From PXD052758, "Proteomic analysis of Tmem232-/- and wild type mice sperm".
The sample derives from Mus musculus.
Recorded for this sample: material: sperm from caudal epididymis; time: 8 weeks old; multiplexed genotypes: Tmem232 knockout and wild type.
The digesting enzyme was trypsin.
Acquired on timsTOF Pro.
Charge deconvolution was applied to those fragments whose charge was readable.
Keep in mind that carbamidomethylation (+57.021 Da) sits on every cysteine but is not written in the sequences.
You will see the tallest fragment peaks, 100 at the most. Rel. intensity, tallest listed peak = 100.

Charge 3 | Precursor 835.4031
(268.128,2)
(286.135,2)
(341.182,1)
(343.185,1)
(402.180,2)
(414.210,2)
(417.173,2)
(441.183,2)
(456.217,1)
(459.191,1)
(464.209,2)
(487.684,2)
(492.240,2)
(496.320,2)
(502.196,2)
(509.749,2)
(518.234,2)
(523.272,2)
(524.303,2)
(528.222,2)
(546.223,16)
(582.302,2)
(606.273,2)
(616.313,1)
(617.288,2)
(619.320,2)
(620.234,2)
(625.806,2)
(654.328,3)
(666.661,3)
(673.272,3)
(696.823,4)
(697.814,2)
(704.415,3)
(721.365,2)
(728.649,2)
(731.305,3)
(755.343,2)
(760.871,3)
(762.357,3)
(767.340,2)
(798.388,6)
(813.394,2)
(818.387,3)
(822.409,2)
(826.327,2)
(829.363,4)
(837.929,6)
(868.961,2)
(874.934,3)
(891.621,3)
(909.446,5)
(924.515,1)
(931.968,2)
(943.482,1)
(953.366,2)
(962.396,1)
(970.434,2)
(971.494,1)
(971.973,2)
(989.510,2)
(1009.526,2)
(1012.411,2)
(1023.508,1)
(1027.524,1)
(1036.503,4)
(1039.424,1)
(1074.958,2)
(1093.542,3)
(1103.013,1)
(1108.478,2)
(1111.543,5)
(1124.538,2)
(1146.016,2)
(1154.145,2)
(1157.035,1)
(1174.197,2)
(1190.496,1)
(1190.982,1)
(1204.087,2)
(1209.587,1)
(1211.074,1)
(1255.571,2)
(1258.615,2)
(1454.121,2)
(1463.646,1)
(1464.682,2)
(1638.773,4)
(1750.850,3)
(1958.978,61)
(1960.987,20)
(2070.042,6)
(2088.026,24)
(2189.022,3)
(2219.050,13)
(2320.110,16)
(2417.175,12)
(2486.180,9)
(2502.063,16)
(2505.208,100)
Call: SPTMEPLLATAHMSQSTAQYPSR
Reliability: 99%
Modifications: none | Calculated monoisotopic mass: 2503.1835 Da | Backbone bonds with an ion: 14 of 22 | Measured neutral mass: 2503.187 Da
Annotated peaks:
ion	m/z
y6	721.365
y7	822.409
y8	909.446
y10	1124.538
y11	1255.571
y12²⁺	696.823
y13	1463.646
y15²⁺	818.387
y16²⁺	874.934
y18	1958.978
y19	2088.026
y20	2219.050
y21	2320.110
y22	2417.175
b3	286.135
b4	417.173
b5	546.223
b15²⁺	798.388
y18-NH3²⁺	971.494
y19-H2O	2070.042
b3-H2O	268.128
b5-H2O	528.222
b10-H2O	1023.508
b12-H2O²⁺	616.313
b22-NH3²⁺	1157.035
internal-PTME	459.191